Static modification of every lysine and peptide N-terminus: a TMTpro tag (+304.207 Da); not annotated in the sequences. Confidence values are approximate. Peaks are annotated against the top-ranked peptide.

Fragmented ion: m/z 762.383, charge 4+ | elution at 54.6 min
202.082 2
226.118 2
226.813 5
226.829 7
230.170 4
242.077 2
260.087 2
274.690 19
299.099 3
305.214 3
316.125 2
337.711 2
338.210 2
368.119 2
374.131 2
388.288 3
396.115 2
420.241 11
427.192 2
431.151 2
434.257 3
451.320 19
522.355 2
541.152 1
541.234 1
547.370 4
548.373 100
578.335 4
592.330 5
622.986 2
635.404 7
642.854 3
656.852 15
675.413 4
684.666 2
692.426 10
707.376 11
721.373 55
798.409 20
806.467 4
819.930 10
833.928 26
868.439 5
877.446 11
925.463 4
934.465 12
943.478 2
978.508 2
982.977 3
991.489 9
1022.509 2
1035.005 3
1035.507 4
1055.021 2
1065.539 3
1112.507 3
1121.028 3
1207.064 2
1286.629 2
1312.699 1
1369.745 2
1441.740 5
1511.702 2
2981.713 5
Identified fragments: 202.082 -> int. SN; 226.118 -> int. PAG; 242.077 -> int. SGD-H2O; 260.087 -> int. SGD; 274.690 -> y2^2; 305.214 -> cleaved tag; 316.125 -> int. SNN; 337.711 -> y4-H2O^2; 338.210 -> b3^2; 374.131 -> int. NSGD; 420.241 -> b1; 427.192 -> int. PGASN; 451.320 -> y1; 541.234 -> int. PGASNN; 548.373 -> y2; 592.330 -> b8^2; 635.404 -> y3; 656.852 -> b9^2; 675.413 -> b3; 692.426 -> y4; 721.373 -> b10^2; 798.409 -> b12^2; 806.467 -> y5; 833.928 -> b13^2; 868.439 -> b14-H2O^2; 877.446 -> b14^2; 925.463 -> b15-H2O^2; 934.465 -> b15^2; 978.508 -> y7; 982.977 -> b16-NH3^2; 991.489 -> b16^2; 1035.005 -> b17^2; 1035.507 -> b17^2 M+1; 1065.539 -> y8; 1112.507 -> b19-NH3^2; 1121.028 -> b19^2; 1312.699 -> b9; 1441.740 -> b10
Peptide: DVRPPAGWEEPGASNNSGDNGSPK (prob. 0.99)
Mods: only the fixed ones
Molecular formula: C117[13C]14H202N34[15N]4O45
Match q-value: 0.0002
Measured neutral mass: 3045.503 Da

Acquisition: The proteins had been digested by trypsin. Analysis was carried out on Orbitrap Fusion Lumos.